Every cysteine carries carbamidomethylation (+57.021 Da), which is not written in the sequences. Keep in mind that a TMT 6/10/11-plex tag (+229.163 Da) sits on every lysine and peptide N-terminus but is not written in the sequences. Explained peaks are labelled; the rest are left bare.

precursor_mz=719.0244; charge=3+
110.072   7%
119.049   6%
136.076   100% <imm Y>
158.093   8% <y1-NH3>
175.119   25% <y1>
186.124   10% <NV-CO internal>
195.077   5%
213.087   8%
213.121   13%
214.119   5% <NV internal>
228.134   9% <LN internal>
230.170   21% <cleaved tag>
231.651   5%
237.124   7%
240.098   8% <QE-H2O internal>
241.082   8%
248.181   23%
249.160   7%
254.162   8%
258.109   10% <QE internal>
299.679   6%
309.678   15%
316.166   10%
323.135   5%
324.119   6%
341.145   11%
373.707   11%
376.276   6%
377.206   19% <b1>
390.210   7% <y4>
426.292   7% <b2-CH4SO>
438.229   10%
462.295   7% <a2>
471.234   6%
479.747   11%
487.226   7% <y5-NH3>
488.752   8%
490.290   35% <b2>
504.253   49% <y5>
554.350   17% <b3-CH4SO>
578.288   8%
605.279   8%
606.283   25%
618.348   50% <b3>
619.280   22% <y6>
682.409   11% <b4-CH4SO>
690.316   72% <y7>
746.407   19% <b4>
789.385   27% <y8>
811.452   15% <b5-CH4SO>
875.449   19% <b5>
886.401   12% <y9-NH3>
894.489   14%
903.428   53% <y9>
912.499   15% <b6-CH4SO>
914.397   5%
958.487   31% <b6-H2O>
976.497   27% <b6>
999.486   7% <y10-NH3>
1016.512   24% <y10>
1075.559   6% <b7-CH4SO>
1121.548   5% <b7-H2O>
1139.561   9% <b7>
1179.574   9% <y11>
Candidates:
1) M[+15.9949]IQQETYLNVADNSGAR, 99%
PTMs: oxidation on M1
Monoisotopic mass: 2154.0578 Da
Protein's organism: Synechococcus elongatus
Neutral mass: 2154.051 Da
Stretches of unproven order: S14-A16

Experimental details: Taxon: Synechococcus elongatus PCC 7942 = FACHB-805. Conditions of this sample: strain: PCC 7942; method: TMT labelling, nanoLC-MS/MS Q Exactive HF-X, HCD DDA; mixed conditions: uninduced, 2 h induced, 4 h induced degron system (3 replicates each). The peptides result from digestion with trypsin.